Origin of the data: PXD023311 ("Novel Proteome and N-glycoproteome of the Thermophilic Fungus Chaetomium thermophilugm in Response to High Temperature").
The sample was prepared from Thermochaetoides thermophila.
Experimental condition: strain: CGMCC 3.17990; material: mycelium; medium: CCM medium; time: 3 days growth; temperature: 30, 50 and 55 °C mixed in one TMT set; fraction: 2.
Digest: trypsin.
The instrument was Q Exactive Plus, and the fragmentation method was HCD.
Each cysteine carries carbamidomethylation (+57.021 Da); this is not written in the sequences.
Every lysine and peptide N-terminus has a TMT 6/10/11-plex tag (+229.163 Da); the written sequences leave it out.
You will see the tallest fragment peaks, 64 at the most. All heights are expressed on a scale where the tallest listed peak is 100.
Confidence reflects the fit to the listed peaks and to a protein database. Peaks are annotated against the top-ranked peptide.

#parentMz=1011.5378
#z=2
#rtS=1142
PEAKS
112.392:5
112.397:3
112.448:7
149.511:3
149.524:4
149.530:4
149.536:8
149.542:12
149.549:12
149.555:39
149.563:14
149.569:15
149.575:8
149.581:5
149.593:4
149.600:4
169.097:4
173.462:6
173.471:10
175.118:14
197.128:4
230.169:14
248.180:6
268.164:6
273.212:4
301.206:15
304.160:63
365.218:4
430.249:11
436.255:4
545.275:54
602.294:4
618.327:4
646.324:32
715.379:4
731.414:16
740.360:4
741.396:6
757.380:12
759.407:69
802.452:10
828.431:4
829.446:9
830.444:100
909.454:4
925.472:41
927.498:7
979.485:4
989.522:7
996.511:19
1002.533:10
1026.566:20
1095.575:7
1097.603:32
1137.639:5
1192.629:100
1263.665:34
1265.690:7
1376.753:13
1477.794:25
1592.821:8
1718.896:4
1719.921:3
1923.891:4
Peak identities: 175.12 y1 | 304.16 y2 | 757.38 y7 | 925.47 y9 | 996.51 y10 | 1095.58 y11 | 1192.63 y12 | 1263.67 y13 | 1376.75 y14 | 1477.79 y15 | 1592.82 y16 | 301.21 b1 | 430.25 b2 | 545.28 b3 | 646.32 b4 | 759.41 b5 | 830.44 b6 | 927.50 b7 | 1026.57 b8 | 1097.60 b9 | 1265.69 b11 | 740.36 y7-NH3 | 979.49 y10-NH3 | 741.40 b5-H2O | 273.21 a1 | 618.33 a4 | 731.41 a5 | 802.45 a6 | 1002.53 parent-H2O++ | 169.10 internal-AP | 197.13 internal-PV | 268.16 internal-APV | 365.22 internal-PVAP | 436.26 internal-PVAPA | 230.17 intact tag
Best match: AEDTLAPVAPAPVAADER
Reliability: 0.99
PTMs: only the fixed ones | Chemical formula: C85[13C]4H145N22[15N]O30 | Monoisotopic mass: 2021.0632 Da | Precursor error: -1.1 ppm | Share of listed intensity explained: 78% | Bonds covered: 12 of 17 | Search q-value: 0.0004 | Source protein: Uncharacterized protein (CTHT_0052820, G0SDS5) | Location: 212-229 | Order not fixed by the main ion series: P10-A11, P12-D16